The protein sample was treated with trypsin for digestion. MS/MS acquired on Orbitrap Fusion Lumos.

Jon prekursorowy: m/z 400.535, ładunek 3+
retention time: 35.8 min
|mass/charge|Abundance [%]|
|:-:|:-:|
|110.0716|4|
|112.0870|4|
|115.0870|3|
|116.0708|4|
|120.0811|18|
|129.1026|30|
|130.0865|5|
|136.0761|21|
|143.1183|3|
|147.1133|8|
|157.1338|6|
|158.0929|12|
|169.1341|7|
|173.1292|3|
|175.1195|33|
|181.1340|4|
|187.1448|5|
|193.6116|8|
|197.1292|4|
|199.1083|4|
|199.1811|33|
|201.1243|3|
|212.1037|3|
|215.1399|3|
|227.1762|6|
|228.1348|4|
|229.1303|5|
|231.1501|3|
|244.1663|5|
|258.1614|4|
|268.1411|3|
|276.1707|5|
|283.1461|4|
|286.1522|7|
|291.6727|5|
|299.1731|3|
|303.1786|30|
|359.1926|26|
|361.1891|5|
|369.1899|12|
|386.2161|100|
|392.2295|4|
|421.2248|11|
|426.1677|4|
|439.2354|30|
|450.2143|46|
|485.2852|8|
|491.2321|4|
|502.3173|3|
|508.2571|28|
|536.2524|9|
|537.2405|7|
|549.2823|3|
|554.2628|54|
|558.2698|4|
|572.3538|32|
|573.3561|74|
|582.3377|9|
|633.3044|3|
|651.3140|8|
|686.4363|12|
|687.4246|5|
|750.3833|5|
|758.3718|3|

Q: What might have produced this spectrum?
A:
* KFYDPVM(+15.99)GAR	99%

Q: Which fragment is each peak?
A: 386.2161 -> y4-64, 554.2628 -> b4, 450.2143 -> y4, 175.1195 -> y1, 303.1786 -> y3, 439.2354 -> b3, 136.0761 -> Y immonium, 120.0811 -> F immonium, 158.0929 -> y1-17, 421.2248 -> b3-18, 582.3377 -> y6-64, 536.2524 -> y9^2, 485.2852 -> y5-64, 651.3140 -> b5, 286.1522 -> y3-17, 537.2405 -> b4-17, 229.1303 -> y2-17, 276.1707 -> b2, 750.3833 -> b6, 258.1614 -> b2-18, 426.1677 -> internal FYD, 112.0870 -> R-17 immonium, 549.2823 -> y5, 633.3044 -> b5-18